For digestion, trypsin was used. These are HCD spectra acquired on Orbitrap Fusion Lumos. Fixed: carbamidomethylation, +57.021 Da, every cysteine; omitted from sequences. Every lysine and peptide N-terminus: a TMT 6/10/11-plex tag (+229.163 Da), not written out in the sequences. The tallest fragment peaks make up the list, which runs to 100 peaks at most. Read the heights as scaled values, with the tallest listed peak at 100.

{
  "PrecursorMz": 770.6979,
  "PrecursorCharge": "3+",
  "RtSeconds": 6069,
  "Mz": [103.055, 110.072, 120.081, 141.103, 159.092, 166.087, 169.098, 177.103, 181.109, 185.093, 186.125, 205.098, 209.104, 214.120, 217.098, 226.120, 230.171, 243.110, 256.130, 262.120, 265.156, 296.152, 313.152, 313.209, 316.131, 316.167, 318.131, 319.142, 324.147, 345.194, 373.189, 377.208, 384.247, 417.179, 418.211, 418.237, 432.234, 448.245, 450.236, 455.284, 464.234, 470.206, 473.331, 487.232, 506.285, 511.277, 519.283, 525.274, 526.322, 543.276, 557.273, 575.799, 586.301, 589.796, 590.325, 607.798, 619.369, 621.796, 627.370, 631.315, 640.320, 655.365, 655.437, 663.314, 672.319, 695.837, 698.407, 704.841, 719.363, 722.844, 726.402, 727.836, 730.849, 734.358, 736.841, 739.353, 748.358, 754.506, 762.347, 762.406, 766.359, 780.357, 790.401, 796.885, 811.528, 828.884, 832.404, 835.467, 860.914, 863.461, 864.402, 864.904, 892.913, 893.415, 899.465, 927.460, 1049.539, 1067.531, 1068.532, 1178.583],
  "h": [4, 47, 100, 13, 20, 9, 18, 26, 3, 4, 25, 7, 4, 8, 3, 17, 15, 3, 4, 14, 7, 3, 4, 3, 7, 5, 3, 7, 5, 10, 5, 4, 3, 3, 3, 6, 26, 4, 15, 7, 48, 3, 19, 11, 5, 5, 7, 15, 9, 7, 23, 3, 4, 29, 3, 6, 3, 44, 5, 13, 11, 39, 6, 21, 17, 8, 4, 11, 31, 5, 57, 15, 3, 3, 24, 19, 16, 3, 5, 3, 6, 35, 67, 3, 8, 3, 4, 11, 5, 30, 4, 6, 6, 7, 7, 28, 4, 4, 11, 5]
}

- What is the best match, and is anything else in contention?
  M[Oxidation]AAAEAHWETESPAGFNVF
Estimated confidence: secure
Also possible: none close

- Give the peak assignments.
  imm H: 110.072
imm F: 120.081
int. PA-CO: 141.103
imm W: 159.092
y1: 166.087
int. PA: 169.098
int. GF-CO: 177.103
int. AH-CO: 181.109
int. SP: 185.093
int. NV-CO: 186.125
int. GF: 205.098
int. AH: 209.104
int. NV: 214.120
int. PAG: 226.120
whole tag: 230.171
int. SPA: 256.130
int. FN: 262.120
y2: 265.156
int. HW-CO: 296.152
int. SPAG: 313.152
int. WE: 316.131
int. TES: 318.131
int. GFN: 319.142
int. HW: 324.147
int. PAGF: 373.189
b1: 377.208
b2-CH4SO: 384.247
int. WET: 417.179
int. GFNV: 418.211
b2: 448.245
b3-CH4SO: 455.284
b7++: 464.234
int. PAGFN: 487.232
b3: 519.283
b4-CH4SO: 526.322
b8++: 557.273
int. PAGFNV: 586.301
b4: 590.325
b9++: 621.796
b5-CH4SO: 655.365
b10-H2O++: 663.314
b10++: 672.319
b5: 719.363
b6-CH4SO: 726.402
b11-H2O++: 727.836
y7-NH3: 734.358
b11++: 736.841
a6: 762.406
b12++: 780.357
b6: 790.401
b13++: 828.884
b7-CH4SO: 863.461
b14++: 864.402
b14++ isotope: 864.904
b15++: 892.913
b15++ isotope: 893.415
a7: 899.465
b7: 927.460
b8-CH4SO: 1049.539
b9-CH4SO: 1178.583

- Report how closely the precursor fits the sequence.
  The computed m/z is 770.6948; the error is therefore +4.0 ppm.